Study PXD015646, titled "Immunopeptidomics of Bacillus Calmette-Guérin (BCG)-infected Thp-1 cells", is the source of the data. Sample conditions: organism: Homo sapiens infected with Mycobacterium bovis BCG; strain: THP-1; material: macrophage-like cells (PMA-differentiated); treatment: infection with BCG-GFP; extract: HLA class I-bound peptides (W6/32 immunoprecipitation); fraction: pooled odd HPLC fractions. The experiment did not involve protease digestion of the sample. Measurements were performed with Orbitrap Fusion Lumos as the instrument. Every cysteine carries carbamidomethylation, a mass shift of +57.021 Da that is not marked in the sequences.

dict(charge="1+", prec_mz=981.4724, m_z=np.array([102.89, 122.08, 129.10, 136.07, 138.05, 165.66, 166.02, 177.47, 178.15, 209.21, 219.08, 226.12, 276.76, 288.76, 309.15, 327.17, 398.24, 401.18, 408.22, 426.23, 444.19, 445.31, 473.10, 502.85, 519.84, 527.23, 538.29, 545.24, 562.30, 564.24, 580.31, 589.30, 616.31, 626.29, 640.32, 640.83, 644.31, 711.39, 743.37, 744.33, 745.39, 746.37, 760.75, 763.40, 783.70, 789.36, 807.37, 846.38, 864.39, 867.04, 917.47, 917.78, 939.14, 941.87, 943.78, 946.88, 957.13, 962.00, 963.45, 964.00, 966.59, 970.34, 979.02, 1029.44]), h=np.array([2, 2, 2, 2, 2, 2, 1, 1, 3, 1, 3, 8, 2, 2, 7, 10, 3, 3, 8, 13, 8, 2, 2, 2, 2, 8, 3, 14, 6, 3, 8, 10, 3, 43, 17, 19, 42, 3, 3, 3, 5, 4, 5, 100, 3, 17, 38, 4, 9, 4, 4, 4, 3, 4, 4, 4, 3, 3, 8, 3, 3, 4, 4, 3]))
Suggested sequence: AM[Oxidation]PQTVYGV (prob. 99%)
Molecular formula: C43H68N10O14S | Theoretical neutral mass: 980.4637 Da | Error: +1.4 ppm | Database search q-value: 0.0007 | Protein: Stromal membrane-associated protein 2 (SMAP2, Q8WU79) | Protein positions: 368-376 | Neutral mass: 980.465 Da
Marked peaks: y7+ (763.40) | b6-H2O+ (626.29) | b6+ (644.31) | b7+ (807.37) | b7-H2O+ (789.36) | b5+ (545.24) | PQTV internal (426.23) | PQT internal (327.17) | PQTVY internal (589.30) | b8+ (864.39) | prec-H2O+ (963.45) | PQ internal (226.12) | b4+ (444.19) | b6-CH4SO+ (580.31) | b5-H2O+ (527.23) | PQT-H2O internal (309.15) | y7-H2O+ (745.39) | prec-CH4SO+ (917.47) | b8-H2O+ (846.38) | y7-NH3+ (746.37) | y5+ (538.29) | b7-CH4SO+ (743.37) | b2+ (219.08) | a6+ (616.31) | imm. Y (136.07)